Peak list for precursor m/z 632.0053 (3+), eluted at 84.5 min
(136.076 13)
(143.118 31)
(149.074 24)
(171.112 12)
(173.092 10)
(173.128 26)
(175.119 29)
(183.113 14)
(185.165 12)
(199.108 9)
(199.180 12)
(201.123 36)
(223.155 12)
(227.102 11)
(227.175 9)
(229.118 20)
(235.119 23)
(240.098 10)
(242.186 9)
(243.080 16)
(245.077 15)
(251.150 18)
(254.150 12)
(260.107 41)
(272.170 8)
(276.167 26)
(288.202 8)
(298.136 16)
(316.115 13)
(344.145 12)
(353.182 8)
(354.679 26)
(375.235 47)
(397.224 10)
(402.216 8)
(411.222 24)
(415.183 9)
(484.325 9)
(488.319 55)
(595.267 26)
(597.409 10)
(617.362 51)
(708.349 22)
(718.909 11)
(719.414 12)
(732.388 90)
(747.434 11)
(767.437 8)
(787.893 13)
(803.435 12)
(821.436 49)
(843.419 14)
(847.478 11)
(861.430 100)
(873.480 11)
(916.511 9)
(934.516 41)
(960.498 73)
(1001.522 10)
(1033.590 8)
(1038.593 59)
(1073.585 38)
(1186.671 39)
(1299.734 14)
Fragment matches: 175.119 -> y1 +R, 276.167 -> y2 +T, 375.235 -> y3 +V, 488.319 -> y4 +L, 617.362 -> y5 +E, 732.388 -> y6 +D, 861.430 -> y7 +E, 960.498 -> y8 +V, 1073.585 -> y9 +I, 1186.671 -> y10 +L, 718.909 -> y12++ +HI, 767.437 -> y13++ +P, 260.107 -> b2 +MQ, 595.267 -> b5 +TPH, 298.136 -> b5++, 708.349 -> b6 +I, 354.679 -> b6++, 821.436 -> b7 +L, 411.222 -> b7++, 934.516 -> b8 +I, 1033.590 -> b9 +V, 843.419 -> y7-H2O, 873.480 -> y15-NH3++, 243.080 -> b2-NH3, 402.216 -> b7-H2O++, 916.511 -> b8-H2O, 171.112 -> internal TP-CO, 173.128 -> internal VT-CO, 183.113 -> internal VT-H2O, 199.108 -> internal TP, 199.180 -> internal IL-CO, 201.123 -> internal VT, 223.155 -> internal HI-CO, 227.175 -> internal IL, 229.118 -> internal VE, 235.119 -> internal PH, 245.077 -> internal ED, 251.150 -> internal HI, 344.145 -> internal VED, 719.414 -> y12++ isotope
Peptide matches:
  MQTPHILIVEDELVTR, probability 99%
Modifications: none | Calculated mass: 1893.0030 Da | Matched intensity: 77% | Bonds covered: 14 of 15 | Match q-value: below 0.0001

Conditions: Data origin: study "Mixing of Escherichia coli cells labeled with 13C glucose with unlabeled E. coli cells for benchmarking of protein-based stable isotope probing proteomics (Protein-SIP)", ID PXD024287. organism=Escherichia coli. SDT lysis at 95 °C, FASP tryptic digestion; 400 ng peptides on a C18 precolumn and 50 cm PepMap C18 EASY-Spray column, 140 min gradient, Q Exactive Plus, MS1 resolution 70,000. Experimental condition: strain: K-12; material: cell pellet; medium: M9 minimal medium with glucose. The digest was prepared with trypsin. Instrument and fragmentation method: Q Exactive Plus, HCD.